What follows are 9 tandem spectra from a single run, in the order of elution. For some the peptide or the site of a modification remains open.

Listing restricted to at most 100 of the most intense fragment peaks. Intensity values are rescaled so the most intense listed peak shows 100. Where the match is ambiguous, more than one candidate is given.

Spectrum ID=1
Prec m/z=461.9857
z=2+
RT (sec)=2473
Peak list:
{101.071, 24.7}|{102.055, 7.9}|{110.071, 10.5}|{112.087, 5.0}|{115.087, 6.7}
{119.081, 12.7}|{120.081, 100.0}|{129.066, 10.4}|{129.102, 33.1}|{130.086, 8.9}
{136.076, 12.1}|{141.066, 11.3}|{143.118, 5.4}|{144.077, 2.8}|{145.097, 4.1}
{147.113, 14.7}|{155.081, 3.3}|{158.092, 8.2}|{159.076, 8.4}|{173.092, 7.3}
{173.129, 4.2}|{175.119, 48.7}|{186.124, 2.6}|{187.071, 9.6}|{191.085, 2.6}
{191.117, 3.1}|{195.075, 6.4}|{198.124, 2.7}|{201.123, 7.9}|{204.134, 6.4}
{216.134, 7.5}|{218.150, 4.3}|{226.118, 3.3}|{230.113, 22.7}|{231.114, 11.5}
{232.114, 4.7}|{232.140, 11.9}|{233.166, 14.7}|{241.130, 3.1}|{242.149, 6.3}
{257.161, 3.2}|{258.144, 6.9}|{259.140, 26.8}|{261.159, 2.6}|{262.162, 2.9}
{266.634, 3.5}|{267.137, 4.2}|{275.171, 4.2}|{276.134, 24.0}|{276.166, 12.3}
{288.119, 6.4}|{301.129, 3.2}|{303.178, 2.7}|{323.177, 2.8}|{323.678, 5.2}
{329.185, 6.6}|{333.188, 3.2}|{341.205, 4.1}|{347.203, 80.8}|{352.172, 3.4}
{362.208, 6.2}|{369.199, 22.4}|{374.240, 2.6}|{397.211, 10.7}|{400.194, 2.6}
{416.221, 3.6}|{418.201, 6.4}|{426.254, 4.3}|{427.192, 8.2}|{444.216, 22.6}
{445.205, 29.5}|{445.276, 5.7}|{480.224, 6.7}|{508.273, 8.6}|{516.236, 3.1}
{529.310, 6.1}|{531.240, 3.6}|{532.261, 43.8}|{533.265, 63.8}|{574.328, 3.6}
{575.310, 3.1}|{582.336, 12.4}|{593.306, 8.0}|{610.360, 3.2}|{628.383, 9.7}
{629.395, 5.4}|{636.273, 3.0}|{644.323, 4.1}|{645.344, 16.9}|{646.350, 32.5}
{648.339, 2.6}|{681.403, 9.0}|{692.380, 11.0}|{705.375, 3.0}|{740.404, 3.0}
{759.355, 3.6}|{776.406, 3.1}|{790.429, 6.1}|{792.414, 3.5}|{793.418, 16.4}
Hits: not identified
Some peaks fit a peptide that may have been co-isolated: GAFIYHGR [z=2] - b2+ 129.07, y1+ 175.12, y2+ 232.14, b3+ 276.13, y3+ 369.20, y4+ 532.26, y5+ 645.34, y6+ 792.41

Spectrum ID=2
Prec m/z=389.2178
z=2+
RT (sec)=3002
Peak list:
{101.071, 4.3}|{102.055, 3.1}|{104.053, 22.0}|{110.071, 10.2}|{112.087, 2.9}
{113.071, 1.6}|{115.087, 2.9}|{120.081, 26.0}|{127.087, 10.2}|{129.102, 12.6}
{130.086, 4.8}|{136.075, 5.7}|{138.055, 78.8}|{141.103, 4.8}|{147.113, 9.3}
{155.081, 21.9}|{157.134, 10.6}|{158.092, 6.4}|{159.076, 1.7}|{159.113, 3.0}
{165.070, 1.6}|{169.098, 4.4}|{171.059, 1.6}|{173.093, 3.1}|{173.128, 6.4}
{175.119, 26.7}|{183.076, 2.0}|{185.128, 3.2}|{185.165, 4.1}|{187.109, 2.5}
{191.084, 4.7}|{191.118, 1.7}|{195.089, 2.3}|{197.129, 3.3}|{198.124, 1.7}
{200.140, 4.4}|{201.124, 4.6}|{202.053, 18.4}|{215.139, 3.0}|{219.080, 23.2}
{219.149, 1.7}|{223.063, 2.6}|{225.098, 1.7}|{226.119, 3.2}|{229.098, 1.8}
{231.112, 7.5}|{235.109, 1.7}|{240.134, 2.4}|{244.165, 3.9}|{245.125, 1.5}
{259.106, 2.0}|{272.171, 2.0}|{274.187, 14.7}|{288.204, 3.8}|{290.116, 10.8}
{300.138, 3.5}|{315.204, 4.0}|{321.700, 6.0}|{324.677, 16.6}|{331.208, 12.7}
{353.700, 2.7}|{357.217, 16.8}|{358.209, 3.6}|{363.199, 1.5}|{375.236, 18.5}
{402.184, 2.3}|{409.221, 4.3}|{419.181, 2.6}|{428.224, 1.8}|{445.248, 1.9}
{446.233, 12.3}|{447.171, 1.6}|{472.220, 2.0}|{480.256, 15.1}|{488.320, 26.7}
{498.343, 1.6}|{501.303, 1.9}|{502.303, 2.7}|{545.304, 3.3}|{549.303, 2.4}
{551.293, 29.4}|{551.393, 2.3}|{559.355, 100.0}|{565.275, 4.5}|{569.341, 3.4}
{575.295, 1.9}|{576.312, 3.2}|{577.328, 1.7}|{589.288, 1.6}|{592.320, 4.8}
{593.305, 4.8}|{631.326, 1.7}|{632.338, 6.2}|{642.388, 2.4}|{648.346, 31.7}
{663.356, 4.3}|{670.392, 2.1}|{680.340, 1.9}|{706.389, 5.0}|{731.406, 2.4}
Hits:
#1 AM(ox)ALSLR | 95%
Annotated peaks:
ion	m/z
y5+	559.36
y1+	175.12
y4+	488.32
b2+	219.08
Imm-M	104.05
b2-CH4SO+	155.08
y3+	375.24
prec-CH4SO++	357.22
b3+	290.12
y1-NH3+	158.09
y6-CH4SO++	321.70
y6+	706.39
a2+	191.08
y2+	288.20
y3-NH3+	358.21
b3-CH4SO+	226.12
Imm-R-NH3	112.09
y6++	353.70
b5-H2O+	472.22
Probably mixed in: MPAAFSR [z=2] - b2+ 229.10, b3+ 300.14, y3+ 409.22, y4+ 480.26, y5+ 551.29, y6+ 648.35

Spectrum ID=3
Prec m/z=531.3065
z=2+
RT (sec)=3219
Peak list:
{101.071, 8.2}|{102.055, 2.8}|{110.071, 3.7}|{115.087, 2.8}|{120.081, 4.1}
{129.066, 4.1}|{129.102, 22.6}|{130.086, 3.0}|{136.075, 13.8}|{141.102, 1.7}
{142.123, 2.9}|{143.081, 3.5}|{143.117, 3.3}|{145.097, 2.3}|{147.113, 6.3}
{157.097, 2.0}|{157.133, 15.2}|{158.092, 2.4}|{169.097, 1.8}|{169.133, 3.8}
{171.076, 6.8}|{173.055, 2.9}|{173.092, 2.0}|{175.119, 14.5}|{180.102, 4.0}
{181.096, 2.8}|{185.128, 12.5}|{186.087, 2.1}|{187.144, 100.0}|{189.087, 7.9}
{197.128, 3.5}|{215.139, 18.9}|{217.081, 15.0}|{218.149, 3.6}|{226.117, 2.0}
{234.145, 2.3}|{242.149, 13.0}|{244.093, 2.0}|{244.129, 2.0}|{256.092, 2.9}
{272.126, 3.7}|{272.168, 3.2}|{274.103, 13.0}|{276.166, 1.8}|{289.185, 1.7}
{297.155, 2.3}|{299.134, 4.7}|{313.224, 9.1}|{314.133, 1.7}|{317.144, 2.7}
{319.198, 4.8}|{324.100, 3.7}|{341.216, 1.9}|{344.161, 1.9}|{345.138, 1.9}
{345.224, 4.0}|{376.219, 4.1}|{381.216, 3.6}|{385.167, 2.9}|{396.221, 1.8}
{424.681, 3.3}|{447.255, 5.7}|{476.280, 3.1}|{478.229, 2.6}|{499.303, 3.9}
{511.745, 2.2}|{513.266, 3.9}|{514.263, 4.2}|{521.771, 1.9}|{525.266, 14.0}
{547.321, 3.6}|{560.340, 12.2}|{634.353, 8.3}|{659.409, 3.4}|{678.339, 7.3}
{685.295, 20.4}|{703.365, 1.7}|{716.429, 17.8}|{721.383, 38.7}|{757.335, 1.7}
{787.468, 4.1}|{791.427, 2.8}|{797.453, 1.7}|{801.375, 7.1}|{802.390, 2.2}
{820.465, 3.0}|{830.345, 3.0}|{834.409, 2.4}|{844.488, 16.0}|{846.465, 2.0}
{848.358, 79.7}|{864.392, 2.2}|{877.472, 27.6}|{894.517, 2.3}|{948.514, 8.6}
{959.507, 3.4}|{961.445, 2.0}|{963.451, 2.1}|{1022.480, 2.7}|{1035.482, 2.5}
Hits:
#1 LAGVSSATISR | 90%
Annotated peaks:
ion	m/z
y7+	721.38
y9+	877.47
a2+	157.13
y1+	175.12
b3+	242.15
b2+	185.13
a4+	313.22
y10+	948.51
y6+	634.35
y5+	547.32
y4+	476.28
y8+	820.47
y1-NH3+	158.09
int GVS	244.13
int GVS-H2O	226.12
b4+	341.22
y7-H2O+	703.37
Probably mixed in: TIYC(cam)GSFSK [z=2] - y1+ 147.11, b2+ 215.14, y2+ 234.15, y3+ 381.22, y5+ 525.27, y6+ 685.30, y7+ 848.36, y8+ 961.45

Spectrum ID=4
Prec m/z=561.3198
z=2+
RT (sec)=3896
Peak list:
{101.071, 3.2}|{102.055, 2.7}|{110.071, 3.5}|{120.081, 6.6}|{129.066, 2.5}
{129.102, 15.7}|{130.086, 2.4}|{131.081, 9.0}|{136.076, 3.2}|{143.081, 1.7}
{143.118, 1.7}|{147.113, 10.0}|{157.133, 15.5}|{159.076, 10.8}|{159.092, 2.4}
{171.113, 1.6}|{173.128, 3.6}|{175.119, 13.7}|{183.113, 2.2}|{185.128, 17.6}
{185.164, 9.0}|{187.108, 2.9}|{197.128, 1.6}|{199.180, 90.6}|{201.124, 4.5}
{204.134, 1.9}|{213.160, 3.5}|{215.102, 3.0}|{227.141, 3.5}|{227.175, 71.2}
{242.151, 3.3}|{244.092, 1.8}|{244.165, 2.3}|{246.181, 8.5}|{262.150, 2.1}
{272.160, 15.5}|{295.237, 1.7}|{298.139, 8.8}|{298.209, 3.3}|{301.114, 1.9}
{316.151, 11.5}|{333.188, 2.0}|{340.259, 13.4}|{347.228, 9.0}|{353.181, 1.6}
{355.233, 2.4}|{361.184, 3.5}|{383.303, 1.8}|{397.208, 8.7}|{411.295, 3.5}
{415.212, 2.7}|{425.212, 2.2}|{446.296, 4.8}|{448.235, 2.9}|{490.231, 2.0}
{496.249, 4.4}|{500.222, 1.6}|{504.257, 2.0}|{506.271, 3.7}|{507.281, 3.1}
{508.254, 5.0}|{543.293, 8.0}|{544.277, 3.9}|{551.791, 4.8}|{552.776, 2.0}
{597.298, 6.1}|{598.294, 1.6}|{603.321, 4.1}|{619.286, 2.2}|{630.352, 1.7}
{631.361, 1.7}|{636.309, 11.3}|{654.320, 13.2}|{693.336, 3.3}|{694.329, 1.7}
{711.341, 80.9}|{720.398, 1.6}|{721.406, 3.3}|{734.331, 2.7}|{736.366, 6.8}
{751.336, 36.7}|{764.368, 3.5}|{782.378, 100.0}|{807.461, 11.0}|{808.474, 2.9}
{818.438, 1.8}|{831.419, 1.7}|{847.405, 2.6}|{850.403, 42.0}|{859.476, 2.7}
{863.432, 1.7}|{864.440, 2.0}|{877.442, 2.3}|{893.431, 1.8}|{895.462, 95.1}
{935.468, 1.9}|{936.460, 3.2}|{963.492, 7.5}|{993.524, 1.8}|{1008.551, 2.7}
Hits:
#1 LIIAGGTAYSR | 99%
Annotated peaks:
ion	m/z
y8+	782.38
y9+	895.46
a2+	199.18
y7+	711.34
b2+	227.18
int IA	185.13
int IA-CO	157.13
y1+	175.12
b3+	340.26
y6+	654.32
y6-H2O+	636.31
y5+	597.30
y4+	496.25
y8-H2O+	764.37
b4+	411.30
int IAG	242.15
y7-H2O+	693.34
int AG-CO	101.07
Imm-Y	136.08
y9++	448.24
y10+	1008.55
int AG	129.07
int IIAG	355.23
y3+	425.21
y2+	262.15
a4+	383.30
Probably mixed in: SAIVDQFGER [z=2] - b2+ 159.08, b3+ 272.16, y3+ 361.18, y4+ 508.25, y6+ 751.34, y7+ 850.40, y8+ 963.49

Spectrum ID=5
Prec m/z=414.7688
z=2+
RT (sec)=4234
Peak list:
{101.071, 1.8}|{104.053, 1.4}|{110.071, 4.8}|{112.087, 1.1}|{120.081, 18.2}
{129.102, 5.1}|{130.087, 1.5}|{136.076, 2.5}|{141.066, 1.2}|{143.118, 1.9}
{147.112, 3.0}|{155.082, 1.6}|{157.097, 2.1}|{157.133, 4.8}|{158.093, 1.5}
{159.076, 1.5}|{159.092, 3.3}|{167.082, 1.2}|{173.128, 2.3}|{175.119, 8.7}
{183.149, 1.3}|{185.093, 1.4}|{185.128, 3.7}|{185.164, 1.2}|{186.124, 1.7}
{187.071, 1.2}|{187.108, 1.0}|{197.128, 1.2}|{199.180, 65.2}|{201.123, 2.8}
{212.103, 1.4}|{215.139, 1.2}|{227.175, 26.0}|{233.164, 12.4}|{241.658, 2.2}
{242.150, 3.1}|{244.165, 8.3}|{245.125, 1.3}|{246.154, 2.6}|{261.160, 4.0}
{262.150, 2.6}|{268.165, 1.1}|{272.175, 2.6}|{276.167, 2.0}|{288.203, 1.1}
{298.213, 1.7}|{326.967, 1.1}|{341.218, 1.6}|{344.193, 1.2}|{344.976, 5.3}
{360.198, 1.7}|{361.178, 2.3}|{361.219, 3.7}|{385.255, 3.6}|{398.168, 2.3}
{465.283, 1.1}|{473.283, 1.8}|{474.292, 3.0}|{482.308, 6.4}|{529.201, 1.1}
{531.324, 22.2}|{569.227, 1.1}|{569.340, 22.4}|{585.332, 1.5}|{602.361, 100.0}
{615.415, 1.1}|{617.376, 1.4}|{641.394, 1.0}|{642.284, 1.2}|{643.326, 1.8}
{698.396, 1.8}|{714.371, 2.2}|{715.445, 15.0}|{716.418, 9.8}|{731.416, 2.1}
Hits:
#1 LLAGLVSR | 90%
Annotated peaks:
ion	m/z
y6+	602.36
a2+	199.18
b2+	227.18
y5+	531.32
y7+	715.45
y1+	175.12
int LA-CO	157.13
int LA	185.13
y3+	361.22
int LAG	242.15
y2+	262.15
b3+	298.21
int AGLV	341.22
y6-NH3+	585.33
y1-NH3+	158.09
y2-NH3+	245.13
y3-NH3+	344.19
Imm-R-NH3	112.09
int VS	187.11

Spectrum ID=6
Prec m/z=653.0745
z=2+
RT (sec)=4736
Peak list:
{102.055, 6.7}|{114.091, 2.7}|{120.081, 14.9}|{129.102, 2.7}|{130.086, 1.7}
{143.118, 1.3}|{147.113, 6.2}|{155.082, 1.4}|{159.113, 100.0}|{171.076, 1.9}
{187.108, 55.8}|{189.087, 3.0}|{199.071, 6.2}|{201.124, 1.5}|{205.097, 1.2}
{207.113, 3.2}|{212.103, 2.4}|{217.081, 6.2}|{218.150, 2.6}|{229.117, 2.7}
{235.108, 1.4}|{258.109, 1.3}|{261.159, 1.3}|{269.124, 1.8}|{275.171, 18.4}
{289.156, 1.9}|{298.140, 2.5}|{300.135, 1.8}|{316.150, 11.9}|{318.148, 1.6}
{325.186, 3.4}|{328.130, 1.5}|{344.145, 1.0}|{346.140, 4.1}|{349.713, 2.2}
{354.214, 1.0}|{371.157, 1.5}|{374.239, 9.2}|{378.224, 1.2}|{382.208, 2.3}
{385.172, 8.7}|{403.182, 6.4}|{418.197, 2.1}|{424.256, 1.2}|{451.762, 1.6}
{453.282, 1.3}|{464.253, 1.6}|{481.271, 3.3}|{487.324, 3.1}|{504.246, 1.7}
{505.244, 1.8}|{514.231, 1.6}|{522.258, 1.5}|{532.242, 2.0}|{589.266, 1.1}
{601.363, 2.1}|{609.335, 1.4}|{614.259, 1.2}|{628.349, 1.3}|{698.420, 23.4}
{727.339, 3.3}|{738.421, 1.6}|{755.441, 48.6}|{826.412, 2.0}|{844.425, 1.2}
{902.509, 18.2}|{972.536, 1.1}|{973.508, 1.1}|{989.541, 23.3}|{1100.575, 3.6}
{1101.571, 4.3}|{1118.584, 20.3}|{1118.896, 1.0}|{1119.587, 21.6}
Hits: unknown
Some peaks fit a peptide that may have been co-isolated: SVESFGPNLVGAK [z=2] - y1+ 147.11, b2+ 187.11, y2+ 218.15, y3+ 275.17, b3+ 316.15, y4+ 374.24, b4+ 403.18, y5+ 487.32, y6+ 601.36, y7+ 698.42, y8+ 755.44, y9+ 902.51, y10+ 989.54, y11+ 1118.58

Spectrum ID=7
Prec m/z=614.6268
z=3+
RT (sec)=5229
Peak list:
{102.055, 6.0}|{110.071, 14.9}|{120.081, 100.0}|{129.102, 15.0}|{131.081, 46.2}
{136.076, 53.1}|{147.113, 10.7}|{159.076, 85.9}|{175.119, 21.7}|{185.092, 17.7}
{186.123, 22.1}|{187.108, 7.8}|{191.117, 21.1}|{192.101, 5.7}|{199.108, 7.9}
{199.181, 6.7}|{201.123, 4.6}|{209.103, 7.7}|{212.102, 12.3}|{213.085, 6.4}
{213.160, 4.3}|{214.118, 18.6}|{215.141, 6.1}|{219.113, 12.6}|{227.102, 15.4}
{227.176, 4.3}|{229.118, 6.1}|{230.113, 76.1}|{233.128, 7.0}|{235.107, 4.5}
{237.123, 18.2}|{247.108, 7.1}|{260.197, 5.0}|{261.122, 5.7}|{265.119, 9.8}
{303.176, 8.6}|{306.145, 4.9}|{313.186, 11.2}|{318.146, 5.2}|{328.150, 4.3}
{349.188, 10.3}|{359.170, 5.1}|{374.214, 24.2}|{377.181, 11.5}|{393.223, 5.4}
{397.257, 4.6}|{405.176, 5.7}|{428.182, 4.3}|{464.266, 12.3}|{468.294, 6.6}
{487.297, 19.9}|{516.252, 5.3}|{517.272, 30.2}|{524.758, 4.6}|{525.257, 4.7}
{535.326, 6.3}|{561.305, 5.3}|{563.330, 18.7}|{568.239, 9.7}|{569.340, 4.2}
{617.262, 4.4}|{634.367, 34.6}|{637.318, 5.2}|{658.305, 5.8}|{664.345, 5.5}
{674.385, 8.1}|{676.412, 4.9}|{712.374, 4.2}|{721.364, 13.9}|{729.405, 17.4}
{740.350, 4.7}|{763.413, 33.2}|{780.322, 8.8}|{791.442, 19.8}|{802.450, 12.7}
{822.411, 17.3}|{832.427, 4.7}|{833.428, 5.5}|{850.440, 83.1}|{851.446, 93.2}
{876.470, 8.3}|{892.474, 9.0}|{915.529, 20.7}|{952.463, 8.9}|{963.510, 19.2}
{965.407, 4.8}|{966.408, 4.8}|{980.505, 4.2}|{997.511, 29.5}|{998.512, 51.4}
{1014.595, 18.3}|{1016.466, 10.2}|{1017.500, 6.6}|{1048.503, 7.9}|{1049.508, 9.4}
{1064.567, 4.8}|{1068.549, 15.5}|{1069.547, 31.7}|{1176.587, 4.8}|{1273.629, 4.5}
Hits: unidentified
Some peaks fit a peptide that may have been co-isolated: YPGSYPDANFNFAHLK [z=3] - y1+ 147.11, y2+ 260.20, b2+ 261.12, b3+ 318.15, y3+ 397.26, b4+ 405.18, y4+ 468.29, b5+ 568.24, y6+ 729.41, b7+ 780.32, y7+ 876.47, y10+ 1176.59, y11+ 1273.63

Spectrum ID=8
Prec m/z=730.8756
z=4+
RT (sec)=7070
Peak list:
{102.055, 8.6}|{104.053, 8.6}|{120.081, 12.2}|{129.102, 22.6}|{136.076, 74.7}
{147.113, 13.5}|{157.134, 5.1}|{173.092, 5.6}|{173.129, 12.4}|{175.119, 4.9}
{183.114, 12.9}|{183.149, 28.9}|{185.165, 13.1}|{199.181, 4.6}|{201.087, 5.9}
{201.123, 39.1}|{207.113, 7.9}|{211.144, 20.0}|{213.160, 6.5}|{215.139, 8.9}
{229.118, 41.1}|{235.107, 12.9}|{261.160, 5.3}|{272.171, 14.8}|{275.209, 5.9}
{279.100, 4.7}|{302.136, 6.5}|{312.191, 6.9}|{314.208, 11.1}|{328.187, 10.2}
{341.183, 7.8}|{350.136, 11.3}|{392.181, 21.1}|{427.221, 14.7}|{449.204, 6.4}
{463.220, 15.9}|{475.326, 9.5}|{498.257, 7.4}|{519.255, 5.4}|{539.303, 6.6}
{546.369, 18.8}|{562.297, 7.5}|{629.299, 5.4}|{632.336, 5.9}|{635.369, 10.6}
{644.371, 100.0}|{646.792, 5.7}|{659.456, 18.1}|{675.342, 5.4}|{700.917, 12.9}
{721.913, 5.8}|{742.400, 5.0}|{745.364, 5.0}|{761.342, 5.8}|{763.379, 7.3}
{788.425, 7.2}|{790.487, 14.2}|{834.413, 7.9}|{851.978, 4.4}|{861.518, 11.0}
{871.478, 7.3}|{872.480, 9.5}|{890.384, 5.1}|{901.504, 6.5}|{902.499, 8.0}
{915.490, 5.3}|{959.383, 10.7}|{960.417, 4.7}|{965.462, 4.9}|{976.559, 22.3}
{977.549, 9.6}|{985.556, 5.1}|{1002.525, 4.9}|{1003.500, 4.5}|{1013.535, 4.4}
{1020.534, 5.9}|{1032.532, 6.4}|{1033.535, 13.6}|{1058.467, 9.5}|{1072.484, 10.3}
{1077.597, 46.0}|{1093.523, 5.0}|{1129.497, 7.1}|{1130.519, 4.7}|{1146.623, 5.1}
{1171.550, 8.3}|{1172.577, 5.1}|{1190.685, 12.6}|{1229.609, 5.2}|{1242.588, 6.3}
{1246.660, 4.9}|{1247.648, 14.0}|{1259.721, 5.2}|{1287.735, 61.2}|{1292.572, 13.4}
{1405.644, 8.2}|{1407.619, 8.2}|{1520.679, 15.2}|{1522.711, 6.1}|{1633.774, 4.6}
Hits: no peptide assigned

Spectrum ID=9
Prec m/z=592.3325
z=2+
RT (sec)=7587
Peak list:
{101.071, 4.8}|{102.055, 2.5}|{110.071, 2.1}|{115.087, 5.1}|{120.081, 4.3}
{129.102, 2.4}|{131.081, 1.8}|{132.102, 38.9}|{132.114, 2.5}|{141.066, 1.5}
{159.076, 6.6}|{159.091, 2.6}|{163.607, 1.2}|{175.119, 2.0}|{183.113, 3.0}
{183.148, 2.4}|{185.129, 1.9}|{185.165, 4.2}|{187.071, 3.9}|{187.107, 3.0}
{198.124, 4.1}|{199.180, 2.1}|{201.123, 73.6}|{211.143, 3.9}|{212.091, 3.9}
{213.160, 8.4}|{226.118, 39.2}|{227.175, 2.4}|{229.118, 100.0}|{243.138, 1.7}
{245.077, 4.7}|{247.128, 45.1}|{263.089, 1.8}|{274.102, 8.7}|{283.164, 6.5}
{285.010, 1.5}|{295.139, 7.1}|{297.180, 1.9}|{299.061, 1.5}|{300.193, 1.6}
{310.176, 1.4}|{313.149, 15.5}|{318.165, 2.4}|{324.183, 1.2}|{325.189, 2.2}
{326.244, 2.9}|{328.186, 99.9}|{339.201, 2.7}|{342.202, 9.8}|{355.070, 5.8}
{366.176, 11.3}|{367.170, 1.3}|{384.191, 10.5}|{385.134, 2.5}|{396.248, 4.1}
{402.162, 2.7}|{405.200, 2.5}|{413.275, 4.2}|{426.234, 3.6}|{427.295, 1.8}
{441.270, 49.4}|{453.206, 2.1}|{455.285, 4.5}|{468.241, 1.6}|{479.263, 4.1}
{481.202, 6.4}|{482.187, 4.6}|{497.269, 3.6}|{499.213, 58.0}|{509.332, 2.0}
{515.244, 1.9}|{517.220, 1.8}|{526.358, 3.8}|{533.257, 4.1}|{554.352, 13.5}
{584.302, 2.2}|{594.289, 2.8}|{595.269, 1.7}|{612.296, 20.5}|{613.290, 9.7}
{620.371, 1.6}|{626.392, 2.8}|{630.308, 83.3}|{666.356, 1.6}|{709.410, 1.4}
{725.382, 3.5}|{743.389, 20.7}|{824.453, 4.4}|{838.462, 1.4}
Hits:
#1 DLVILPQSADI | 99%
Annotated peaks:
ion	m/z
b2+	229.12
b3+	328.19
y6+	630.31
a2+	201.12
int PQSAD	499.21
b4+	441.27
y2+	247.13
int PQ	226.12
y1+	132.10
y7+	743.39
y6-H2O+	612.30
int PQS	313.15
b5+	554.35
int SAD	274.10
int LV	213.16
int PQS-H2O	295.14
int SA	159.08
Imm-Q	101.07
a4+	413.28
int LV-CO	185.17
int PQ-CO	198.12
y5+	533.26
int AD	187.07
int LP	211.14
a5+	526.36
int LPQS	426.23
y7-H2O+	725.38
int LVI	326.24
int QSAD	402.16
int LPQ	339.20
y4+	405.20
int IL	227.18
y3+	318.17
int LP-CO	183.15
int IL-CO	199.18
y5-H2O+	515.24
int SA-CO	131.08
a3+	300.19
int SA-H2O	141.07
b3-H2O+	310.18
y8-H2O+	838.46

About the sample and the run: Digestion of the proteins employed trypsin. The peptide ions were fragmented by HCD; the mass spectrometer was Orbitrap Exploris 480.